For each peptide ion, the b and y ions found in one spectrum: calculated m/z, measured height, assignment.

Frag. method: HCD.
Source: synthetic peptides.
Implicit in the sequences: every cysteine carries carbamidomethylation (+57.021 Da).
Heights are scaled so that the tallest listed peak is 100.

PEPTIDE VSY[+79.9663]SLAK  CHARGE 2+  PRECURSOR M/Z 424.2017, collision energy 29
147.113 6 y1
187.108 5 b2
218.150 8 y2
331.234 4 y3
374.667 3 y6^2
418.266 7 y4
517.169 2 b4
661.296 23 y5
748.328 100 y6

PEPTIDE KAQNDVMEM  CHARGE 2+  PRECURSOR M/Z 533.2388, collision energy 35
150.058 100 y1
200.139 3 b2
279.101 10 y2
279.138 9 b5^2
328.198 9 b3
328.672 1 b6^2
410.141 5 y3
442.241 5 b4
557.268 40 b5
656.336 64 b6
787.377 44 b7
916.419 17 b8

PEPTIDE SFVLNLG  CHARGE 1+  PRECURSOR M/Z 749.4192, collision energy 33
189.123 6 y2
235.108 100 b2
303.166 11 y3
334.176 91 b3
416.250 3 y4
447.260 13 b4
515.319 2 y5
561.303 8 b5
674.387 13 b6

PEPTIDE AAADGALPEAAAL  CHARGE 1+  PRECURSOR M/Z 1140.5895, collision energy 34
132.102 3 y1
143.081 27 b2
203.139 25 y2
214.119 31 b3
274.176 2 y3
329.146 30 b4
345.213 10 y4
386.167 79 b5
457.204 80 b6
570.288 17 b7
571.309 100 y6
684.393 3 y7
796.384 3 b9

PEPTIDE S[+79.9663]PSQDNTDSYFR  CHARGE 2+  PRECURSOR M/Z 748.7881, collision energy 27
175.119 20 y1
265.058 25 b2
322.187 15 y2
352.090 6 b3
485.251 11 y3
572.283 42 y4
573.247 15 y9^2
665.289 25 y11^2
687.310 28 y5
788.357 24 y6
902.400 45 y7
1017.427 96 y8
1145.486 100 y9
1232.518 21 y10

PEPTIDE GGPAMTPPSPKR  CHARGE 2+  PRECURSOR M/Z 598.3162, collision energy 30
175.119 4 y1
212.103 10 b3
283.140 14 b4
341.206 6 y6^2
391.730 2 y7^2
400.267 3 y3
414.181 13 b5
457.250 2 y8^2
515.228 13 b6
541.295 14 y10^2
569.805 2 y11^2
584.352 7 y5
681.404 100 y6
782.452 45 y7
913.492 21 y8
984.530 5 y9